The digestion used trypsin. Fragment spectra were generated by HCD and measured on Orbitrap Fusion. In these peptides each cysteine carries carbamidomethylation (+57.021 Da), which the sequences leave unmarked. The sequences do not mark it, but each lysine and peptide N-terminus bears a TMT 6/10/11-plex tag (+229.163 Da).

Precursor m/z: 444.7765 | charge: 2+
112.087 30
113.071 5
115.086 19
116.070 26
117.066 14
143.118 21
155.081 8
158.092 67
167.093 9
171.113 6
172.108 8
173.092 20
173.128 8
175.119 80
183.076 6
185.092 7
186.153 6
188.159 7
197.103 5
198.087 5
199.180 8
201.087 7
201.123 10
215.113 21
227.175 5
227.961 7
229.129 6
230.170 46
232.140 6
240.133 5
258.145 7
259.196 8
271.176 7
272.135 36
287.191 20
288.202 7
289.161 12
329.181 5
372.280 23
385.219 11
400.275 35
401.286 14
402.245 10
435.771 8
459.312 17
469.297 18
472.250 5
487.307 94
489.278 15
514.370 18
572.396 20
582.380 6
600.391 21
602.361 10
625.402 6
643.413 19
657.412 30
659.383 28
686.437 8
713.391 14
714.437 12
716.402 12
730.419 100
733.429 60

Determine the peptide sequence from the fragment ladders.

A precursor at m/z 444.7765 with charge 2+ means a neutral mass of 887.538 Da.

Beginning at water plus a proton (19.018), read the y ions from the C-terminus:
y1 175.119: +156.101 = R
y2 232.140: +57.021 = G
y3 289.161: +57.021 = G
y4 402.245: +113.084 = L/I
y5 489.278: +87.033 = S
y6 602.361: +113.083 = L/I
Remainder from the last y ion to MH+: 286.18 = G with the terminal +229.16

Beginning at a proton (1.007), read the b ions from the N-terminus:
b1 287.191: +286.184 = G with the terminal +229.16
b2 400.275: +113.084 = L/I
b3 487.307: +87.032 = S
b4 600.391: +113.084 = L/I
b5 657.412: +57.021 = G
b6 714.437: +57.025 = G
Last b ion to whole peptide (MH+, less water): 156.10 = R

Peptide match GLSLGGR; calc. mass 887.539 Da. The steps do not tell L from I, so the letters chosen there are not shown by the ladders.

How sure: 99%
Annotated peaks: {"112.09": "imm R-NH3", "143.12": "int. LG-CO", "158.09": "y1-NH3", "171.11": "int. LG", "173.13": "int. LS-CO", "175.12": "y1", "201.12": "int. LS", "215.11": "y2-NH3", "230.17": "whole tag", "232.14": "y2", "240.13": "int. SLG-H2O", "258.15": "int. SLG", "259.20": "a1", "272.14": "y3-NH3", "287.19": "b1", "289.16": "y3", "372.28": "a2", "385.22": "y4-NH3", "400.28": "b2", "402.25": "y4", "435.77": "parent-H2O 2+", "459.31": "a3", "469.30": "b3-H2O", "472.25": "y5-NH3", "487.31": "b3", "489.28": "y5", "572.40": "a4", "582.38": "b4-H2O", "600.39": "b4", "602.36": "y6", "657.41": "b5", "686.44": "a6", "714.44": "b6"}